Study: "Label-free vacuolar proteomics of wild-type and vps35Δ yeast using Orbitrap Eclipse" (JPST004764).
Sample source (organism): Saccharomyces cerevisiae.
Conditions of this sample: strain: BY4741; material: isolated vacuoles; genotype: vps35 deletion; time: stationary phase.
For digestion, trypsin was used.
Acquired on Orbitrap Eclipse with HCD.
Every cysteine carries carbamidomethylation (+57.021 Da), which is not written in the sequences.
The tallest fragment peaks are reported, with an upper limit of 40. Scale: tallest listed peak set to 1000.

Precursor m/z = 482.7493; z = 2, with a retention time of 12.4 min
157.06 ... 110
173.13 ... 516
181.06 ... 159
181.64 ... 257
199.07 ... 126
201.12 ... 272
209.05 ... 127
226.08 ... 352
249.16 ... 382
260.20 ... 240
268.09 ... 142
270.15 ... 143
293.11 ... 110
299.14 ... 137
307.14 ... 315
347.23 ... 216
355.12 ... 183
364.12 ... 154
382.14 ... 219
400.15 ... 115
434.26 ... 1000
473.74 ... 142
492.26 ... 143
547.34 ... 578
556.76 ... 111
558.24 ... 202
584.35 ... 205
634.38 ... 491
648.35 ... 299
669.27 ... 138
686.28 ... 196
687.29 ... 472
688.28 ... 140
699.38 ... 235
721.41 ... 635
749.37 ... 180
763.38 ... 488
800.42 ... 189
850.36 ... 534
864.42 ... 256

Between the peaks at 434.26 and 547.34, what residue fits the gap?
The interval measures 113.08 and matches leucine or isoleucine (L/I), residue mass 113.08.

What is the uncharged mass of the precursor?
That works out to 963.484 Da: (m/z − 1.00728) × 2.

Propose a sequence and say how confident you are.
ENSSLSSIK
Confidence: very high

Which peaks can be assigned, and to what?
int(SL-28) at 173.13, int(SL) at 201.12, b2-18 at 226.08, y2 at 260.20, y3 at 347.23, b4-18 at 400.15, y4 at 434.26, parent-18^2+ at 473.74, y5 at 547.34, y6 at 634.38, b7-17 at 688.28, y7 at 721.41

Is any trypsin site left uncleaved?
Missed sites: 0.

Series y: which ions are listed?
y2, y3, y4, y5, y6 and y7.

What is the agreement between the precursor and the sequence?
The mass error is -3.4 ppm, as the calculated m/z is 482.7509.

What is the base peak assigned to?
That peak, m/z 434.26, is y4: the last 4 residues (SSIK), charge 1+.